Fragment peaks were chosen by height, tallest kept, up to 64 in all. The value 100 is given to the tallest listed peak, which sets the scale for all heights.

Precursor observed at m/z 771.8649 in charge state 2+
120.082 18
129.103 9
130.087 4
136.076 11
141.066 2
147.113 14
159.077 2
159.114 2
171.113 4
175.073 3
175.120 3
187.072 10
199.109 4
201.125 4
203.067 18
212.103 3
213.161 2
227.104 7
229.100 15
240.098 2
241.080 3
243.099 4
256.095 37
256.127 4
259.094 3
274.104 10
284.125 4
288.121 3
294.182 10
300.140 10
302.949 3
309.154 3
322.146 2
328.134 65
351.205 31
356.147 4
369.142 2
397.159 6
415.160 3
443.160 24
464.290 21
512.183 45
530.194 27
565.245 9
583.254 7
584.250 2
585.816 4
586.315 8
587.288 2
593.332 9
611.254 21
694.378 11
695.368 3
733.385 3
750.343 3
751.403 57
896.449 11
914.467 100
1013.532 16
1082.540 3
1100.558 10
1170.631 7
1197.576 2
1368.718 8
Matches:
  C[+39.9949]LADSVYGTELGFK (moderate)
Fragment matches:
- 147.113: y(1)
- 294.182: y(2)
- 351.205: y(3)
- 464.290: y(4)
- 593.332: y(5)
- 694.378: y(6)
- 751.403: y(7)
- 914.467: y(8)
- 1013.532: y(9)
- 1100.558: y(10)
- 328.134: b(3)
- 443.160: b(4)
- 530.194: b(5)
- 129.103: y(1)-H2O
- 130.087: y(1)-NH3
- 733.385: y(7)-H2O
- 896.449: y(8)-H2O
- 1197.576: y(11)-H2O
- 512.183: b(5)-H2O
- 611.254: b(6)-H2O
- 229.100: a(2)
- 300.140: a(3)
- 141.066: internal GT-H2O
- 159.077: internal GT
- 171.113: internal LG
- 175.073: internal DS-CO
- 187.072: internal AD
- 203.067: internal DS
- 256.095: internal ADS-H2O
- 274.104: internal ADS
- 288.121: internal GTE
- 120.082: Imm-F
- 136.076: Imm-Y

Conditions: The analysed material came from Arabidopsis thaliana. Sample details: strain: Col-0; genotype: wild type; material: seedlings (cotyledons); treatment: none (no lincomycin); time: 6 days after sowing; extract: soluble protein fraction. Protein digestion was performed with trypsin. Source instrument: Q Exactive.